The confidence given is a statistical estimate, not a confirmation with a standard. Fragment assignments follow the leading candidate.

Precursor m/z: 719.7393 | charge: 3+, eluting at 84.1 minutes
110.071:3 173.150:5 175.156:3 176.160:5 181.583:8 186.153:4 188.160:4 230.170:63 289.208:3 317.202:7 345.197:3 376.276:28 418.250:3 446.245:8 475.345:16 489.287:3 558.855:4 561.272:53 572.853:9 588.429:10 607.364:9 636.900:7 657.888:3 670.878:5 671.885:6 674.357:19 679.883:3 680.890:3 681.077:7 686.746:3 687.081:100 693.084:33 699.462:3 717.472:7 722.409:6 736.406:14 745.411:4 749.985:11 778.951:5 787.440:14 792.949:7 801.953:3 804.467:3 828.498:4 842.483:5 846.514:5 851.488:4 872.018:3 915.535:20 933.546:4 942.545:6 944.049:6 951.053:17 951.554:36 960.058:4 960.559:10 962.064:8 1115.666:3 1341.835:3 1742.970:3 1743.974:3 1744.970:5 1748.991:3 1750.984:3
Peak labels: 376.276 y1+ +K[TMT6plex], 475.345 y2+ +V, 588.429 y3+ +I, 717.472 y4+ +E, 846.514 y5+ +E, 317.202 b1+ +[TMT6plex]-S, 446.245 b2+ +E, 561.272 b3+ +D, 674.357 b4+ +I, 787.440 b5+ +I, 572.853 b6++ +K[TMT6plex], 699.462 y4-H2O+, 828.498 y5-H2O+, 915.535 y6-H3PO4+, 636.900 y7-H3PO4++, 749.985 y9-H3PO4++, 872.018 y11-H3PO4++, 607.364 b7-H3PO4++, 671.885 b8-H3PO4++, 736.406 b9-H3PO4++, 792.949 b10-H3PO4++, 842.483 b11-H3PO4++, 289.208 a1+, 418.250 a2+, 687.081 parent-H3PO4+++, 230.170 intact tag
Interpretation: [TMT6plex]-SEDIIK[TMT6plex]S[Phospho]EEIVK[TMT6plex]
Confidence: confident, 99%
Elemental formula: C84[13C]12H165N17[15N]3O32P; Theoretical neutral mass: 2156.1950 Da; Cleavages seen: 11 of 11; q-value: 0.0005; Protein match: Kelch domain-containing protein, putative (PF3D7_1125700, Q8IIA7); Position in protein: 530-541; Measured neutral mass: 2156.196 Da; Residues whose order the peaks leave open: none

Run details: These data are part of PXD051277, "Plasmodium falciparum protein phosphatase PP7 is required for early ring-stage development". The biological material was derived from Plasmodium falciparum 3D7. Conditions of this sample: strain: 3D7 DiCre PP7-HA:loxP; material: schizonts (saponin-lysed parasite pellet); medium: RPMI 1640 with Albumax II in human erythrocytes; extract: SMOAC phosphopeptide enrichment, basic reversed-phase fractionation; tmt channels: vehicle (DMSO) vs rapamycin-induced PP7 disruption, 5 each; fraction: fraction 4. Protein cleavage by trypsin. Mass spectrometer Orbitrap Eclipse, fragmentation HCD.